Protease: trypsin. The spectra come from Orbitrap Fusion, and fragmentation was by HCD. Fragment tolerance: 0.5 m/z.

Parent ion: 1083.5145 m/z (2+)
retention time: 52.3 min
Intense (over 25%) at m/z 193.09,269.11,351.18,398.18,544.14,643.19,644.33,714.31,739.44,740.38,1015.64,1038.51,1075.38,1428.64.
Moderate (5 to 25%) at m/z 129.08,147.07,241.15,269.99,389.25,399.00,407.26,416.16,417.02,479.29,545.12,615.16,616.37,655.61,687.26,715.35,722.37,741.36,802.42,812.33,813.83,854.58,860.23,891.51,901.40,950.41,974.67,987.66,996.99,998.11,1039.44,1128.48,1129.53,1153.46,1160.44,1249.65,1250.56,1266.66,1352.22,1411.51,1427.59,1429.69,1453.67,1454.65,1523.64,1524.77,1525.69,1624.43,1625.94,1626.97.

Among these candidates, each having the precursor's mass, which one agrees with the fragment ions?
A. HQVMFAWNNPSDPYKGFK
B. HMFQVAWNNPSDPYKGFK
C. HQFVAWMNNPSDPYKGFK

B, sequence HMFQVAWNNPSDPYKGFK. b and y ions with a match: 14 for A, 17 for B and 11 for C.

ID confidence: 0.99
Matched peaks:
- 129.08: y1-H2O
- 147.07: y1
- 241.15: a2
- 269.11: b2
- 351.18: y3
- 398.18: b3-H2O
- 416.16: b3
- 479.29: y4
- 544.14: b4
- 643.19: b5
- 714.31: b6
- 715.35: b6 13C
- 722.37: y6-NH3
- 739.44: y6
- 1038.51: y9
- 1039.44: y9 13C
- 1075.38: precursor-NH3++
- 1128.48: b9
- 1249.65: y11-NH3
- 1266.66: y11
- 1427.59: b12
- 1523.64: y13
- 1524.77: b13
- 1525.69: b13 13C